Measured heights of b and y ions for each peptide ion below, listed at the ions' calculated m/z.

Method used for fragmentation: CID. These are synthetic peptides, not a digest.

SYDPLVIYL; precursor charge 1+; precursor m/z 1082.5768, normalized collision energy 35
366.130 1 b3
408.249 1 y3
463.182 1 b4
507.318 1 y4
576.266 3 b5
620.402 1 y5
675.335 43 b6
717.455 11 y6
788.419 100 b7
832.482 3 y7
951.482 66 b8
995.545 1 y8

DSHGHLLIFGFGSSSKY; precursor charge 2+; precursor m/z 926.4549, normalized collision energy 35
310.176 5 y2
340.125 4 b3
397.147 9 b4
397.208 9 y3
437.233 1 b8^2+
484.240 6 y4
490.230 1 y9^2+
510.767 1 b9^2+
534.206 20 b5
539.277 3 b10^2+
571.272 6 y5
603.314 1 y11^2+
612.812 4 b11^2+
628.294 22 y6
641.322 6 b12^2+
647.290 41 b6
684.838 3 b13^2+
728.354 7 b14^2+
728.385 7 y13^2+
756.896 5 y14^2+
760.374 64 b7
771.870 5 b15^2+
775.362 14 y7
825.425 66 y15^2+
832.384 52 y8
835.918 56 b16^2+
868.941 100 y16^2+
873.458 91 b8
979.452 95 y9
1020.526 51 b9
1077.548 16 b10
1092.536 64 y10
1205.620 58 y11
1224.616 29 b11
1281.637 10 b12
1318.704 35 y12
1368.670 8 b13
1455.702 22 b14
1455.763 22 y13
1512.785 30 y14
1542.734 5 b15
1649.844 1 y15
1670.828 1 b16

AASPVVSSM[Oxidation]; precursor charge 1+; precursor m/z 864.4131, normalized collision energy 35
253.085 4 y2
327.166 2 b4
340.117 5 y3
426.235 10 b5
439.186 32 y4
525.303 76 b6
538.254 1 y5
612.335 89 b7
635.307 100 y6
699.367 54 b8
722.339 58 y7
793.376 1 y8

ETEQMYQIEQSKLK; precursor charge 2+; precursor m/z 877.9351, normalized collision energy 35
260.197 1 y2
360.140 3 b3
388.292 6 y3
423.258 1 y7^2+
475.324 10 y4
487.287 3 y8^2+
488.199 2 b4
603.382 10 y5
619.239 4 b5
634.339 3 y10^2+
698.369 11 y11^2+
732.425 23 y6
748.340 24 b12^2+
762.890 18 y12^2+
782.303 6 b6
813.414 84 y13^2+
845.509 100 y7
973.568 23 y8
1023.445 7 b8
1136.631 38 y9
1152.488 5 b9
1267.672 11 y10
1280.546 3 b10
1367.578 3 b11
1395.730 2 y11
1495.673 3 b12
1524.773 1 y12
1625.820 3 y13

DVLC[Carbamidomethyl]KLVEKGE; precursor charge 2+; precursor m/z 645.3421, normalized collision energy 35
205.082 4 y2
215.103 16 b2
281.148 1 y5^2+
328.187 13 b3
333.177 32 y3
365.202 1 b6^2+
462.219 33 y4
479.257 1 b8^2+
481.752 24 y8^2+
488.217 13 b4
538.294 100 y9^2+
543.305 5 b9^2+
561.288 33 y5
571.816 23 b10^2+
587.829 66 y10^2+
674.372 29 y6
729.396 26 b6
802.467 33 y7
828.465 45 b7
957.507 49 b8
962.498 38 y8
1075.582 21 y9
1085.602 11 b9
1142.624 1 b10
1174.650 1 y10

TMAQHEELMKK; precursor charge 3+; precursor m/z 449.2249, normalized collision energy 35
147.113 1 y1
203.628 1 y3^2+
233.095 6 b2
260.170 1 y4^2+
275.208 1 y2
285.129 1 b5^2+
304.133 1 b3
324.691 1 y5^2+
349.650 1 b6^2+
389.212 1 y6^2+
406.248 1 y3
414.171 1 b7^2+
432.191 1 b4
457.742 1 y7^2+
470.713 1 b8^2+
519.332 1 y4
521.771 1 y8^2+
557.290 100 y9^2+
569.250 1 b5
600.281 1 b10^2+
622.810 10 y10^2+
648.375 1 y5
698.293 1 b6
777.417 1 y6
827.335 1 b7
914.476 1 y7
940.419 1 b8
1071.460 1 b9

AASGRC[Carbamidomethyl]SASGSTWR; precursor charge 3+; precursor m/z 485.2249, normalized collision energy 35
143.081 3 b2
175.119 2 y1
181.103 1 y2^2+
230.114 2 b3
231.627 1 y3^2+
275.143 1 y4^2+
287.135 1 b4
302.137 1 b6^2+
303.653 1 y5^2+
345.653 3 b7^2+
347.169 14 y6^2+
361.198 5 y2
381.172 30 b8^2+
382.688 4 y7^2+
424.688 22 b9^2+
426.204 19 y8^2+
443.236 4 b5
453.198 15 b10^2+
462.246 13 y3
496.714 4 b11^2+
506.219 2 y9^2+
547.238 3 b12^2+
549.278 14 y4
584.270 3 y10^2+
603.267 4 b6
606.299 30 y5
612.781 20 y11^2+
656.297 100 y12^2+
690.299 5 b7
691.815 4 y13^2+
693.331 39 y6
761.336 10 b8
764.369 3 y7
848.368 1 b9
851.401 1 y8
905.389 1 b10
1011.431 1 y9

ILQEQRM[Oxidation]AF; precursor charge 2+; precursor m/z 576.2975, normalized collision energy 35
166.086 2 y1
227.175 11 b2
237.123 4 y2
334.663 1 y5^2+
355.234 10 b3
384.159 5 y3
399.184 1 y6^2+
458.239 25 b7^2+
463.213 47 y7^2+
484.277 14 b4
493.758 100 b8^2+
519.755 15 y8^2+
540.260 18 y4
612.335 5 b5
668.318 18 y5
768.436 7 b6
797.361 37 y6
915.472 8 b7
925.420 35 y7
986.509 6 b8
1038.504 2 y8

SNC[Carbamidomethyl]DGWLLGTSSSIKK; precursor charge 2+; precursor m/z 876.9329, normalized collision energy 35
275.208 4 y2
362.113 3 b3
388.292 3 y3
404.232 1 y8^2+
475.324 4 y4
477.140 8 b4
517.316 1 y10^2+
534.161 3 b5
562.356 7 y5
610.356 4 y11^2+
638.867 17 y12^2+
649.388 15 y6
696.380 8 y13^2+
720.241 9 b6
750.436 11 y7
776.395 24 y14^2+
807.457 100 y8
833.325 19 b7
833.417 19 y15^2+
920.541 62 y9
946.409 12 b8
1003.430 5 b9
1033.625 62 y10
1104.478 4 b10
1191.510 1 b11
1219.704 14 y11
1276.726 43 y12
1278.542 5 b12
1365.574 4 b13
1391.753 12 y13
1478.658 3 b14
1551.784 4 y14
1606.753 4 b15